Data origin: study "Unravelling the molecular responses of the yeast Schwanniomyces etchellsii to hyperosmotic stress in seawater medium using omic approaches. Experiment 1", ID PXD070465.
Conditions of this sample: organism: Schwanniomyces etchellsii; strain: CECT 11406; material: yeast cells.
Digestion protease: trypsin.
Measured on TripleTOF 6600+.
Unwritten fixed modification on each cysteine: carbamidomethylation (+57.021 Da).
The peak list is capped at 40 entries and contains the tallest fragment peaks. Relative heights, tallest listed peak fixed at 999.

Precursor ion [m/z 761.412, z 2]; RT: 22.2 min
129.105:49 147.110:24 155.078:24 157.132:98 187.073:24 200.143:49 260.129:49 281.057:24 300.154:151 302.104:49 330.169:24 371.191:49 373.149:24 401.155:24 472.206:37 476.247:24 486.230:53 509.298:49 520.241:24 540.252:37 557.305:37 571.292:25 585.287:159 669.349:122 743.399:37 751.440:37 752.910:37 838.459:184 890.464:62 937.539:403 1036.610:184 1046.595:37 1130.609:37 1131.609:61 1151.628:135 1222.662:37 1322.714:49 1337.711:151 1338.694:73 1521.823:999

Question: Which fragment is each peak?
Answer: 147.110 is y1; 157.132 is a2; 187.073 is int DA; 300.154 is b3; 371.191 is b4; 585.287 is b6; 669.349 is y12 2+; 751.440 is y6; 752.910 is precursor-NH3 2+; 838.459 is y7; 937.539 is y8; 1036.610 is y9; 1151.628 is y10; 1222.662 is y11; 1337.711 is y12

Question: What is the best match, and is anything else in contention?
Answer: ALDADVVSIEFSKK 0.99

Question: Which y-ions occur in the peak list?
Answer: y1, y6, y7, y8, y9, y10, y11 and y12.

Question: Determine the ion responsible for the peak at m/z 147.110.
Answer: m/z 147.110 is due to y1, that is, the last residue (K), charge 1+.

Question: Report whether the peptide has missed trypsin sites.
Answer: Yes: after K13 (1 in all).